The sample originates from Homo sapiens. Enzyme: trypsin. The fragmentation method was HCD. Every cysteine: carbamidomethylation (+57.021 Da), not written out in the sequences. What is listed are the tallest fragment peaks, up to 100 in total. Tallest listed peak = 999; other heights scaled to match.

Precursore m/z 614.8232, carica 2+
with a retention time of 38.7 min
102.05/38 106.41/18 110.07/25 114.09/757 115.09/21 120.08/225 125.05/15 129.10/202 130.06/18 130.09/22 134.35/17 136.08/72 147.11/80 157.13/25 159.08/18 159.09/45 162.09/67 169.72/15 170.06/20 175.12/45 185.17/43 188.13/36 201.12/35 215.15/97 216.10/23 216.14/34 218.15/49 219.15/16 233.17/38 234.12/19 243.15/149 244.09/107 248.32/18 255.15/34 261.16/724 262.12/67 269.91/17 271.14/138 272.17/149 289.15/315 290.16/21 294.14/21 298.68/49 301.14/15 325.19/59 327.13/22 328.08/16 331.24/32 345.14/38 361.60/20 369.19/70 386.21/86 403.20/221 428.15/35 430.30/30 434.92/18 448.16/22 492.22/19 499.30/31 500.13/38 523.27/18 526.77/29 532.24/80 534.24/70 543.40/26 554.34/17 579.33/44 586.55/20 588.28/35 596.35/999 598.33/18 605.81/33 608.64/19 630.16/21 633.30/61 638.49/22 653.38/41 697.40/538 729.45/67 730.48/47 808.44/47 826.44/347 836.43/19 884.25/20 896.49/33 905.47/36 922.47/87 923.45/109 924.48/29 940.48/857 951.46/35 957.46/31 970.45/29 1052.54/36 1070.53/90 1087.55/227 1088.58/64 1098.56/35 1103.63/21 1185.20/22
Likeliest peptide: (ac)-VFNETPINPR
P(correct): 99%
Mods: acetylation on the N-terminus
Elemental formula: C55H85N15O17
Precursor mass error: +5.7 ppm
Source protein: Coatomer subunit gamma-1 (COPG1, Q9Y678)
Residues: 33-42
Protein's organism: Homo sapiens
Order taken from the database: none
Annotation:
imm(E): 102.05
a1: 114.09
imm(F): 120.08
y1: 175.12
internal-NE-CO: 216.10
internal-FN-CO: 234.12
internal-NE: 244.09
y2-NH3: 255.15
a2: 261.16
internal-FN: 262.12
b2-H2O: 271.14
y2: 272.17
b2: 289.15
y5-NH3++: 290.16
y5++: 298.68
internal-PIN: 325.19
internal-NET-H2O: 327.13
internal-NET: 345.14
y3-NH3: 369.19
y3: 386.21
b3: 403.20
y4: 499.30
b4: 532.24
y5-NH3: 579.33
y5: 596.35
p-H2O++: 605.81
b5: 633.30
y6: 697.40
y7: 826.44
y8-H2O: 922.47
y8-NH3: 923.45
y8: 940.48
b8: 957.46
y9-NH3: 1070.53
y9: 1087.55